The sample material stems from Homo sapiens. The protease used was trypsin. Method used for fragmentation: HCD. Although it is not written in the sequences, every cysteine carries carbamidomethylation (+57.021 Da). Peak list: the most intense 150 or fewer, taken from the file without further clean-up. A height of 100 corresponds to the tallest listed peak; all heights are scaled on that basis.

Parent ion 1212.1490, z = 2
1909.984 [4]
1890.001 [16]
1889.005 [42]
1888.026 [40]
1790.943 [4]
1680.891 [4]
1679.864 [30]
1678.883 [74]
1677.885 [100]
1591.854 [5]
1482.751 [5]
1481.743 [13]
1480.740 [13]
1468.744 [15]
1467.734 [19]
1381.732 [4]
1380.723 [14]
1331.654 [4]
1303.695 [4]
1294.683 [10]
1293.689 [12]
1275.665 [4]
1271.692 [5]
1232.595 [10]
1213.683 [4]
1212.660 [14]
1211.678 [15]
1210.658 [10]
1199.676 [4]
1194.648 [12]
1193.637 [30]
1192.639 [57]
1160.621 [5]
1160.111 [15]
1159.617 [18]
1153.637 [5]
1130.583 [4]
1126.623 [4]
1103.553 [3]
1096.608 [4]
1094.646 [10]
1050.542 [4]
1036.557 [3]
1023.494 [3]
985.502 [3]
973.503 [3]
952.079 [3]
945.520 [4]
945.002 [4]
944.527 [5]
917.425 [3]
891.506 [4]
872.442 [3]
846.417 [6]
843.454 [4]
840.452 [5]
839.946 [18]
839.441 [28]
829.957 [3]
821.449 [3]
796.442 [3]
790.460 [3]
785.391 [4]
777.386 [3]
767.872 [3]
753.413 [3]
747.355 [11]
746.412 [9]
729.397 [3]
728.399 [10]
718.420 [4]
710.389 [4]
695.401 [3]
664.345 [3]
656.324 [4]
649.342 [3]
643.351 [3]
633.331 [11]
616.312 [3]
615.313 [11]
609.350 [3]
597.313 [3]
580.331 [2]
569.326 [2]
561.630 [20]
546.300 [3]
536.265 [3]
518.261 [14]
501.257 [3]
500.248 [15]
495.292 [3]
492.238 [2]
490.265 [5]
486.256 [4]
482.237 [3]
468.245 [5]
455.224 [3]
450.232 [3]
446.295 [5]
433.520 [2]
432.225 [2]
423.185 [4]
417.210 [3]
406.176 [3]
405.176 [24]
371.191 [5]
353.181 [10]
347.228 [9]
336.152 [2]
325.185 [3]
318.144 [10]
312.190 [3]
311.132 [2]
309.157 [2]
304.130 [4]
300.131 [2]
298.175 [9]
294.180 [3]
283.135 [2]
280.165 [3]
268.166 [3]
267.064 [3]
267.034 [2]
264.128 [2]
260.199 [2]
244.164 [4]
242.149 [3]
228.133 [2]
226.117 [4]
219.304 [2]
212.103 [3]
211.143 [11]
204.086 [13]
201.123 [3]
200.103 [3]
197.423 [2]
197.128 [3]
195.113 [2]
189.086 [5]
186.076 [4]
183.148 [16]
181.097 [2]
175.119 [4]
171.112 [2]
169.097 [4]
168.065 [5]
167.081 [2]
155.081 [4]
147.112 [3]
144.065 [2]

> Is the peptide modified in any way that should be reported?
No, nothing to report.

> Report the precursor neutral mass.
The expression (m/z − 1.00728) × 2 evaluates to 2422.283 Da.

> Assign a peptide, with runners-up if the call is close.
TSFSLPIPLSSTPGFCTAIVSLK (0.99)

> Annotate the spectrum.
[(147.112, "y1"), (155.081, "int. PG"), (183.148, "int. LP-CO"), (189.086, "b2"), (201.123, "int. SL"), (211.143, "int. LP"), (260.199, "y2"), (280.165, "int. SLP-H2O"), (298.175, "int. SLP"), (318.144, "b3-H2O"), (336.152, "b3"), (347.228, "y3"), (405.176, "b4-H2O"), (406.176, "b4-H2O iso1"), (423.185, "b4"), (446.295, "y4"), (486.256, "int. PLSST"), (518.261, "b5-H2O"), (536.265, "b5"), (615.313, "b6-H2O"), (616.312, "b6-H2O iso1"), (633.331, "b6"), (728.399, "b7-H2O"), (729.397, "b7-H2O iso1"), (746.412, "b7"), (839.441, "y16 2+"), (839.946, "y16 2+ iso1"), (840.452, "y16 2+ iso2"), (843.454, "b8"), (891.506, "y8"), (944.527, "y18 2+"), (1192.639, "y11"), (1193.637, "y11 iso1"), (1194.648, "y11 iso2"), (1275.665, "y12-H2O"), (1293.689, "y12"), (1294.683, "y12 iso1"), (1380.723, "y13"), (1381.732, "y13 iso1"), (1467.734, "y14"), (1468.744, "y14 iso1"), (1677.885, "y16"), (1678.883, "y16 iso1"), (1790.943, "y17"), (1888.026, "y18")]

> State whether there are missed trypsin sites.
The peptide contains none.